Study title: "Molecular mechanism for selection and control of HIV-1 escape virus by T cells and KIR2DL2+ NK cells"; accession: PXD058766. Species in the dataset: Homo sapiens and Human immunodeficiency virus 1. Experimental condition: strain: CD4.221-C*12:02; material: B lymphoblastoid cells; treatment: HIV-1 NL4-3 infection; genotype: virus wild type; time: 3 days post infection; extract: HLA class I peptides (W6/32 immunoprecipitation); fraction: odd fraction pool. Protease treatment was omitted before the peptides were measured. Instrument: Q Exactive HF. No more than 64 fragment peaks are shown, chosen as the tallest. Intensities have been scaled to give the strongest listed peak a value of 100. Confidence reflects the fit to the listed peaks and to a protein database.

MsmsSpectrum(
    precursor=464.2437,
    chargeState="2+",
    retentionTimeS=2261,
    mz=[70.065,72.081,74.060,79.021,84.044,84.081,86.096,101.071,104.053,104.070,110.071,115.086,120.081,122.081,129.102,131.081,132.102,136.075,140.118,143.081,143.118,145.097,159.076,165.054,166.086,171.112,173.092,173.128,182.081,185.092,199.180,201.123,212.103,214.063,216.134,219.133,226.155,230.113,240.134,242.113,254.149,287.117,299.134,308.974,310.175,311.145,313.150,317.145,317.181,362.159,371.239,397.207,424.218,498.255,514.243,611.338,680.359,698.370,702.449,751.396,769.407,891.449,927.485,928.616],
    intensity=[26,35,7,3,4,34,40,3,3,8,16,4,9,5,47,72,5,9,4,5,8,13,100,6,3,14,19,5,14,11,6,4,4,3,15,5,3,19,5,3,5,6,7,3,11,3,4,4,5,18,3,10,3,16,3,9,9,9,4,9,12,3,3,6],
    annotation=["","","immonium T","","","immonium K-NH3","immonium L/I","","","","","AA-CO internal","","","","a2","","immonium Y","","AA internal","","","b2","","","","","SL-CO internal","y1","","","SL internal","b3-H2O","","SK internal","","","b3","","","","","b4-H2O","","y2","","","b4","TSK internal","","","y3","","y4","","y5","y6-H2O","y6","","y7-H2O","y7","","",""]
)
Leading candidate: SAASLTSKY (confidence 99%)
Mods: none
Molecular formula: C40H66N10O15
Mass error: +2.1 ppm
Matched intensity: 57%
Backbone bonds with an ion: 7 of 8
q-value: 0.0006
Observed mass: 926.473 Da
Order not shown by the fragments: S1-A2